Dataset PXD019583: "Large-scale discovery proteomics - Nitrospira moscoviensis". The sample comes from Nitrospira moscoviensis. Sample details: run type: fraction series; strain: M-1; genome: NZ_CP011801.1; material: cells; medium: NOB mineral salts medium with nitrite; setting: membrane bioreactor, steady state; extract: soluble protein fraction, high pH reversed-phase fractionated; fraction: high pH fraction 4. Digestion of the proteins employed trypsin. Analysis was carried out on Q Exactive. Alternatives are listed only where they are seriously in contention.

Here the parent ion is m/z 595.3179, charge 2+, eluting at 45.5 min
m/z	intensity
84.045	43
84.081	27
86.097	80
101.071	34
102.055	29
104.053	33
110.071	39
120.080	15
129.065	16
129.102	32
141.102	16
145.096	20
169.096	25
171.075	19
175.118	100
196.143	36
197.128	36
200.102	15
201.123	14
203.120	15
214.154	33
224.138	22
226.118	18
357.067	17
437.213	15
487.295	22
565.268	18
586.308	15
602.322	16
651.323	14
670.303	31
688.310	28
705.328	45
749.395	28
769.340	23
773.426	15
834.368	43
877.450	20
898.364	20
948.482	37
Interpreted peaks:
ion	m/z
imm. Q-NH3	84.05
imm. L/I	86.10
a1	101.07
imm. F	120.08
y1	175.12
a2	214.15
b2-H2O	224.14
y4	487.30
precursor-H2O^2	586.31
y5	602.32
y6	749.40
y7	877.45
y8	948.48
Sequence: QLAQFDQAIR [0.99]
PTMs: none | Chemical formula: C52H84N16O16 | Intensity explained: 41% | Bond coverage: 6 of 9 | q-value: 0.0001 | Taxon: Nitrospira moscoviensis | Residues the ladder does not order: Q1-L2, Q7-I9